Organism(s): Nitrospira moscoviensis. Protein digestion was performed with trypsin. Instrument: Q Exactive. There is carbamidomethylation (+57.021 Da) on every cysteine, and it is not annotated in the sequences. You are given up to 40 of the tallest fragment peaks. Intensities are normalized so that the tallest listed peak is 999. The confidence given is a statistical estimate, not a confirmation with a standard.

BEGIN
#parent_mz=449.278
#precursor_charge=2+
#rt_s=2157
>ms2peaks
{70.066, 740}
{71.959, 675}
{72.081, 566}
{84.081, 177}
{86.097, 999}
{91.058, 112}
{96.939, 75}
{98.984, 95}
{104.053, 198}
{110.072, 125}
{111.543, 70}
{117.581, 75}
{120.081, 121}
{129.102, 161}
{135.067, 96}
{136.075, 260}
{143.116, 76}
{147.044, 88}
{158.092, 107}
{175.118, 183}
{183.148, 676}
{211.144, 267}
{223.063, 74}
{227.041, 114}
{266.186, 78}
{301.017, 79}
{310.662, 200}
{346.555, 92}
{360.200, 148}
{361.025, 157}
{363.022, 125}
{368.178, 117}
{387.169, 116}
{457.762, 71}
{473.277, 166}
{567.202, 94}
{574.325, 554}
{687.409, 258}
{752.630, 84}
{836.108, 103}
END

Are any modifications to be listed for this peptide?
The answer is no.

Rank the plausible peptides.
IPITIAGGR [0.99]

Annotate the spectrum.
y1 = 175.12, y4 = 360.20, y5 = 473.28, y6 = 574.33, y7 = 687.41, b2 = 211.14, y1-NH3 = 158.09, a2 = 183.15, immonium P = 70.07, immonium L/I = 86.10

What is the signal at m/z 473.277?
The ion y5 gives the peak at m/z 473.277; it corresponds to the last 5 residues (IAGGR), charge 1+.